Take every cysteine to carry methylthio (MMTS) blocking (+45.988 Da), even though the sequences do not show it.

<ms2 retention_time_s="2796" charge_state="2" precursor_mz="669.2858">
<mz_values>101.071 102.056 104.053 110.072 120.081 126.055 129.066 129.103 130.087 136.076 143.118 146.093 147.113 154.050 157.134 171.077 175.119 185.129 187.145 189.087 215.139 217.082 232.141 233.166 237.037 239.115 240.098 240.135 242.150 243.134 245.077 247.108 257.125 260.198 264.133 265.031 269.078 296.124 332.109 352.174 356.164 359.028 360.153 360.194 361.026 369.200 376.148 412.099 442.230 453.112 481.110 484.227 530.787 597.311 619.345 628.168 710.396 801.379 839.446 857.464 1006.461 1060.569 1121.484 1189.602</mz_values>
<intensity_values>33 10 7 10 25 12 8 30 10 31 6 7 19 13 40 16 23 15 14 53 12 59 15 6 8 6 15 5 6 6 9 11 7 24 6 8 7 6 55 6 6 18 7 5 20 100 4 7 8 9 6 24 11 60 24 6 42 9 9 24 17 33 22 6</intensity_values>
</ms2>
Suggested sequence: SEDCFILDHGR
Match confidence: very strong
Modifications: only the fixed ones
Molecular formula: C55H84N16O19S2
Mass error: +2.3 ppm
Protein's organism: Mus musculus
Measured neutral mass: 1336.557 Da
Order not fixed by the main ion series: S1-E2
Interpreted peaks: y3 369.200, y5 597.311, b2 217.082, b3 332.109, a2 189.087, y6 710.396, Imm-F 120.081, y7 857.464, y4 484.227, y1 175.119, y9 1121.484, y8 1006.461, y2 232.141, Imm-H 110.072, Imm-E 102.056, int. ED 245.077, a4 453.112, y7-H2O 839.446, int. DC 265.031, int. DC-CO 237.037, int. DCF 412.099, b5 628.168, b4 481.110, y3-NH3 352.174

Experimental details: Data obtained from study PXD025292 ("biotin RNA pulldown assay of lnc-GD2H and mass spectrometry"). The material is from Mus musculus. Sample details: strain: C2C12; material: myoblast cell protein extract; treatment: biotinylated lnc-GD2H RNA pulldown; extract: streptavidin RNA pulldown, excised gel band. The protein sample was treated with trypsin for digestion. MS used: Q Exactive.